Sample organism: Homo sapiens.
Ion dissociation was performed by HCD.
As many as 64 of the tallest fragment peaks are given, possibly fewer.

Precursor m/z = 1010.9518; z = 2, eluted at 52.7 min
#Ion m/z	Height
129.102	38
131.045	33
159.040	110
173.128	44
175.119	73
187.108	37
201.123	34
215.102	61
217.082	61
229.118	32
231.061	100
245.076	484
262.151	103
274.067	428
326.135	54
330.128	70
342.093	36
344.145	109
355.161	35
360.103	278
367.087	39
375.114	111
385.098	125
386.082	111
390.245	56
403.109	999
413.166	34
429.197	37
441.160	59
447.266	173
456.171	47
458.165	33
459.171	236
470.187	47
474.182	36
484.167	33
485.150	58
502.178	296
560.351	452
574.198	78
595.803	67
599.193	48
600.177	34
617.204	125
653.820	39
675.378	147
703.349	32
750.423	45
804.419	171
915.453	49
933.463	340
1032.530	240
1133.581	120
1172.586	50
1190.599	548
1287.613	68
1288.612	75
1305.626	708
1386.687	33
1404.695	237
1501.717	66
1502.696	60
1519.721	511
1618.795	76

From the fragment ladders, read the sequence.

A neutral mass of 2019.889 Da follows from the precursor at m/z 1010.9518 with charge 2+.

y series, read from the C-terminus, beginning at water plus a proton (19.018):
y1 175.119: +156.101 = R
y2 262.151: +87.032 = S
y3 390.245: +128.094 = K
y4 447.266: +57.021 = G
y5 560.351: +113.085 = L/I
y6 675.378: +115.027 = D
y7 804.419: +129.041 = E
y8 933.463: +129.044 = E
y9 1032.530: +99.067 = V
y10 1133.581: +101.051 = T
y11 1190.599: +57.018 = G
y12 1305.626: +115.027 = D
y13 1404.695: +99.069 = V
y14 1519.721: +115.026 = D
y15 1618.795: +99.074 = V
Delta mass, final y ion to intact peptide (MH+): 402.10 = residues not identified by this step

With a proton (1.007) as the starting point, the b ladder from the N-terminus reads:
b1 159.040: +158.033 = D with the terminal +43.01
b2 274.067: +115.027 = D
b3 403.109: +129.042 = E
b4 502.178: +99.069 = V
b5 617.204: +115.026 = D

Matched to (+43.01)-DDEVDVDGTVEEDLGKSR, 2019.887 Da calc. Caveat: nothing in these steps tells L from I.

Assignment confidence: 99%
Fragment matches:
- b3+, 403.11
- y12+, 1305.63
- y11+, 1190.60
- y14+, 1519.72
- internal-DE, 245.08
- y5+, 560.35
- b2+, 274.07
- y8+, 933.46
- b4+, 502.18
- y9+, 1032.53
- y13+, 1404.70
- internal-DEVD, 459.17
- y4+, 447.27
- y7+, 804.42
- y6+, 675.38
- b5+, 617.20
- b3-H2O+, 385.10
- y10+, 1133.58
- a3+, 375.11
- b1+, 159.04
- internal-DEV, 344.15
- y2+, 262.15
- y15+, 1618.80
- y12-H2O+ isotope, 1288.61
- y1+, 175.12
- internal-DVD, 330.13
- y12-H2O+, 1287.61
- y11++, 595.80
- y14-H2O+, 1501.72
- internal-VD, 215.10
- internal-DE-CO, 217.08
- y14-NH3+, 1502.70
- y3+, 390.25
- internal-DEV-H2O, 326.14
- y11-H2O+, 1172.59
- y8-H2O+, 915.45
- b5-H2O+, 599.19
- internal-TV-CO, 173.13
- internal-VD-CO, 187.11
- internal-VDVD, 429.20
- a4+, 474.18
- internal-TV, 201.12
- b4-H2O+, 484.17
- a1+, 131.05
- y13-H2O+, 1386.69
- internal-EV, 229.12